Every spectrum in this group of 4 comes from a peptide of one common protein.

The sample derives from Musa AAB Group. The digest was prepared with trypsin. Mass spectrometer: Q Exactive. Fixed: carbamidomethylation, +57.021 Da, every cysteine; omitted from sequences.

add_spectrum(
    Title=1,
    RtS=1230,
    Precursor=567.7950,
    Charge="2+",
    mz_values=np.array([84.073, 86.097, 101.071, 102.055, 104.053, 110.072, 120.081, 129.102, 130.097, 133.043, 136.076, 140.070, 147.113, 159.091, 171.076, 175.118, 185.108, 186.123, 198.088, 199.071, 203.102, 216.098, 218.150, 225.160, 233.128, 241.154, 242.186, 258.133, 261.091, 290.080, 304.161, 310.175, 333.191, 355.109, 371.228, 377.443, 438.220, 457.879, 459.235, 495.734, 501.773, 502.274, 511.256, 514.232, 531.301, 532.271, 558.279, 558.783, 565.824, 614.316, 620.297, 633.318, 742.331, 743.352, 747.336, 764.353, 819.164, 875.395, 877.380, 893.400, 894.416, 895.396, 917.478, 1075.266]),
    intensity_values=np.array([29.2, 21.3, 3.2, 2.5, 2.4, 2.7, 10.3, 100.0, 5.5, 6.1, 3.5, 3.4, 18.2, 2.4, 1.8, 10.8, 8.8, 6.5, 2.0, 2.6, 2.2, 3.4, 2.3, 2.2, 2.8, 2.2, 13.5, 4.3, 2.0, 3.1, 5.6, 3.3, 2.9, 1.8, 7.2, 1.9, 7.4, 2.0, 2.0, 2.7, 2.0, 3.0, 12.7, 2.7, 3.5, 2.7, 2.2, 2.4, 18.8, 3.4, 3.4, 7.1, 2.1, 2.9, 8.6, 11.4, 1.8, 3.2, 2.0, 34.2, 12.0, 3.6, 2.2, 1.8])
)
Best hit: LKEMTVEER
Posterior probability: 99%
Peak annotations:
86.097,imm(L/I)
102.055,imm(E)
104.053,imm(M)
175.118,y(1)
225.160,b(2)-17
242.186,b(2)
304.161,y(2)
371.228,b(3)
502.274,b(4)
511.256,y(8)(2+)
532.271,y(4)
558.783,precursor-18(2+)
633.318,y(5)
747.336,y(6)-17
764.353,y(6)
875.395,y(7)-18
893.400,y(7)

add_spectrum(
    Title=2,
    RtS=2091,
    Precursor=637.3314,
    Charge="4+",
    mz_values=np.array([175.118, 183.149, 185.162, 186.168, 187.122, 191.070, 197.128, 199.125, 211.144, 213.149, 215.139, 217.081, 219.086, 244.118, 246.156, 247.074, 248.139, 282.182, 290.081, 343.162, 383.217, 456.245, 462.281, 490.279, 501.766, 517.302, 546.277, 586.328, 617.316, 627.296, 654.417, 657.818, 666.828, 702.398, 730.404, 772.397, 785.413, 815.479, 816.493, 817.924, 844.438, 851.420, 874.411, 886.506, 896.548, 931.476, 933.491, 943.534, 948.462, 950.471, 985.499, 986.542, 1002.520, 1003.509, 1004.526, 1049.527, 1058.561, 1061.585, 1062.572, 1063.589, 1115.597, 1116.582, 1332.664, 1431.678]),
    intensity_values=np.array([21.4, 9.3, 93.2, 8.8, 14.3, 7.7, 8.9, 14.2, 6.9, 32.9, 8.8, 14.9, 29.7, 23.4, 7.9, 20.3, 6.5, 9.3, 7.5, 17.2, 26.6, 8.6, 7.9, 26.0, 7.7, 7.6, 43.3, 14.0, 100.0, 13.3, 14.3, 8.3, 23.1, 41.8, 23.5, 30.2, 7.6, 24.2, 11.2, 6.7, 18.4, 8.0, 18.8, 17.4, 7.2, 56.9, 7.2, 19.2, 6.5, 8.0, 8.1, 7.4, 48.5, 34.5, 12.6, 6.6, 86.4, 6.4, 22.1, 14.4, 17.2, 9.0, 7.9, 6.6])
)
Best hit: VPAIAHPLAEESSEIASNIAYHAR
Posterior probability: 99%
Peak annotations:
175.118,y(1)
197.128,b(2)
246.156,y(2)
282.182,internal PAI
383.217,y(3)
490.279,internal PAIAH
501.766,y(9)(2+)
546.277,y(4)
617.316,y(5)
627.296,internal PLAEES
657.818,y(12)-17(2+)
730.404,y(6)
844.438,y(7)
874.411,y(16)(2+)
931.476,y(8)
985.499,y(9)-17
1002.520,y(9)
1115.597,y(10)
Likely interfering peptide: VIDGAIGAQWLK, 2+, precursor 635.86. Ions: b(5) 456.245, y(6) 702.398, y(7) 815.479, y(9) 943.534, y(10) 1058.561

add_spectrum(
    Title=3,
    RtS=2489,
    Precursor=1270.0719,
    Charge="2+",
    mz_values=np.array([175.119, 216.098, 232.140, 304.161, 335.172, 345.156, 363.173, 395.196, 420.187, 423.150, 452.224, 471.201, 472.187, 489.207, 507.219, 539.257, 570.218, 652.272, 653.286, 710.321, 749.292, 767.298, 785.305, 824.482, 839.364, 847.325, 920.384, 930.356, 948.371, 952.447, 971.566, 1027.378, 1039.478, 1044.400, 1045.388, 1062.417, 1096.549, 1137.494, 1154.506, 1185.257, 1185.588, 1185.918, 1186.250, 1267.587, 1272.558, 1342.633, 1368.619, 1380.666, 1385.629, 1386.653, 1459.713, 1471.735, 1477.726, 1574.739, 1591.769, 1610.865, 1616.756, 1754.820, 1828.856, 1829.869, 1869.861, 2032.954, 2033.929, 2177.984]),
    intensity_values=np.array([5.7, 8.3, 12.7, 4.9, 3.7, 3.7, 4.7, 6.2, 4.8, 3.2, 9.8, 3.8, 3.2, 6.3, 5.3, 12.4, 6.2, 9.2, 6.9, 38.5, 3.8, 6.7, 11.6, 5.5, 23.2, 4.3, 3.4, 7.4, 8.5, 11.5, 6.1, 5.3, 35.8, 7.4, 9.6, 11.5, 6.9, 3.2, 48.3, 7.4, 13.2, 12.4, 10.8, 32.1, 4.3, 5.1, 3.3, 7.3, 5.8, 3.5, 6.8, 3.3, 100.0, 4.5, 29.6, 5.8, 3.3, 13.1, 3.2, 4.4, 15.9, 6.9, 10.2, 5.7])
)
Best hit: SGAFGSYDYNPLLDSLEGNSGYGR
Posterior probability: 99%
Peak annotations:
175.119,y(1)
216.098,b(3)
232.140,y(2)
345.156,b(4)-18
420.187,b(5)
423.150,internal GSYD
452.224,y(4)
489.207,b(6)-18
507.219,b(6)
539.257,y(5)
652.272,b(7)-18
710.321,y(7)
767.298,b(8)-18
785.305,b(8)
839.364,y(8)
930.356,b(9)-18
948.371,b(9)
952.447,y(9)
1039.478,y(10)
1044.400,b(10)-18
1045.388,b(10)-17
1062.417,b(10)
1154.506,y(11)
1267.587,y(12)
1272.558,b(12)
1368.619,b(13)-17
1380.666,y(13)
1385.629,b(13)
1459.713,y(14)-18
1477.726,y(14)
1574.739,y(15)-17
1591.769,y(15)
1754.820,y(16)
1869.861,y(17)

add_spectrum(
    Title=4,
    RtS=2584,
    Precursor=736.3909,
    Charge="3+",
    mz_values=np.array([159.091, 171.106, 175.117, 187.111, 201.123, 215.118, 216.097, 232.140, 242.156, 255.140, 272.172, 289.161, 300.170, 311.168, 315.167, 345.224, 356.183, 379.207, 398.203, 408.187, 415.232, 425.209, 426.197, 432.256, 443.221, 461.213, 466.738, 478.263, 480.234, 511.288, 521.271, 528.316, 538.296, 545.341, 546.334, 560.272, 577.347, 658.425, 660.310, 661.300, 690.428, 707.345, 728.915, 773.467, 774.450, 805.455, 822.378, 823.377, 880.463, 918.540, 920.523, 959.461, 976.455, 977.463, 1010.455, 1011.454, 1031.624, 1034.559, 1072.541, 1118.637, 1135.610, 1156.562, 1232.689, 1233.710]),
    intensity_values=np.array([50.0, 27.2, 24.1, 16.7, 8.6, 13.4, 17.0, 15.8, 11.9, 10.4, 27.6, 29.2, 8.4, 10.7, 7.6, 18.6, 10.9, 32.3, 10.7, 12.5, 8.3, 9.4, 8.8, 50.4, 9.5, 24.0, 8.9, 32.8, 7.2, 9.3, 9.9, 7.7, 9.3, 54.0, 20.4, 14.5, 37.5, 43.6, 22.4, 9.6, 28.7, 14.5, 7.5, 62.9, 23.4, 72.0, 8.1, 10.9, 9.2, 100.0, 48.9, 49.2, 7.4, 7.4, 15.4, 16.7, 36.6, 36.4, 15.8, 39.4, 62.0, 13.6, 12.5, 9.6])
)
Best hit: WLKTDEWITNFDLLSGLR
Posterior probability: 99%
Peak annotations:
159.091,imm(W)
175.117,y(1)
300.170,b(2)
345.224,y(3)
415.232,y(4)-17
432.256,y(4)
480.234,b(7)(2+)
528.316,y(5)-17
545.341,y(5)
658.425,y(6)
920.523,y(8)
959.461,b(7)
1034.559,y(9)
1072.541,b(8)
1135.610,y(10)
1156.562,b(9)-17

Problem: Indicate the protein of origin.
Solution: Alpha-1,4 glucan phosphorylase (GSMUA_181950.1, A0A804JP58, Musa acuminata).

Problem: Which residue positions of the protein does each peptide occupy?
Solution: VPAIAHPLAEESSEIASNIAYHAR (12-35), WLKTDEWITNFDLLSGLR (506-523), LKEMTVEER (591-599), SGAFGSYDYNPLLDSLEGNSGYGR (749-772).

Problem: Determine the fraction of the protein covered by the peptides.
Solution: That is 75 of 838 residues, so 9%.